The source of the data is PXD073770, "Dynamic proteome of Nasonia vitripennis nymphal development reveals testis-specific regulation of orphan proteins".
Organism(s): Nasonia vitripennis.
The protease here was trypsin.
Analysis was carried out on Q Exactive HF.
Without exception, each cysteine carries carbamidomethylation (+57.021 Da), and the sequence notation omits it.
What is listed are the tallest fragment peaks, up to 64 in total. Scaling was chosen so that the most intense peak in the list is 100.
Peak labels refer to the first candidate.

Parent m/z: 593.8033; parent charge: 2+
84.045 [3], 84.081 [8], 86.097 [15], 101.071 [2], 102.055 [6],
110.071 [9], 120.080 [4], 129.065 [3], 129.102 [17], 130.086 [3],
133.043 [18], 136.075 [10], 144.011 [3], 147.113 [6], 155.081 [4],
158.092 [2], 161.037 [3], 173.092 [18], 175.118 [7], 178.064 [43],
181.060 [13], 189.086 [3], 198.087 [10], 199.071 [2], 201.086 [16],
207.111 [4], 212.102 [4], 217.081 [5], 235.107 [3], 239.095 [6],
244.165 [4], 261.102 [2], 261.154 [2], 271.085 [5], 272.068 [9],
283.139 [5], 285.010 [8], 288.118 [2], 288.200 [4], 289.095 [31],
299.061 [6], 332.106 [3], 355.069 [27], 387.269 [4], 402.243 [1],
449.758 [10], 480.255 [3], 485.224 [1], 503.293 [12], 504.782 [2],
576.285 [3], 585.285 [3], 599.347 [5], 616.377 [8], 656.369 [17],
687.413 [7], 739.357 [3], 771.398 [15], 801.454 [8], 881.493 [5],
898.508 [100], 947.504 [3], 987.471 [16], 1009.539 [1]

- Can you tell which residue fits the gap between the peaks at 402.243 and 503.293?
  The spacing of 101.050 matches threonine (T), whose residue mass is 101.048.

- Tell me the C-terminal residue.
  Arginine, i.e. R.

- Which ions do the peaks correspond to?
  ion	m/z
imm Q-17	84.045
imm L/I	86.097
imm Q	101.071
a(1)	133.043
y(1)-17	158.092
y(1)	175.118
PN internal	212.102
a(2)	261.102
b(2)-18	271.085
b(2)-17	272.068
PNA internal	283.139
b(2)	289.095
y(3)	402.243
y(8)^2	449.758
y(4)	503.293
y(9)-18^2	504.782
prec-17^2	585.285
y(5)-17	599.347
y(5)	616.377
y(6)	687.413
y(7)	801.454
y(8)	898.508
y(9)-17	1009.539

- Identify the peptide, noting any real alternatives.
  CQPNAITLNR (very strong, 99%)
Apparently also in the isolation window: AESEDGPDVLR (2+, m/z 594.28): b(2) 201.086, b(3) 288.118, y(2) 288.200, y(3) 387.269, y(6) 656.369, y(7) 771.398, y(9) 987.471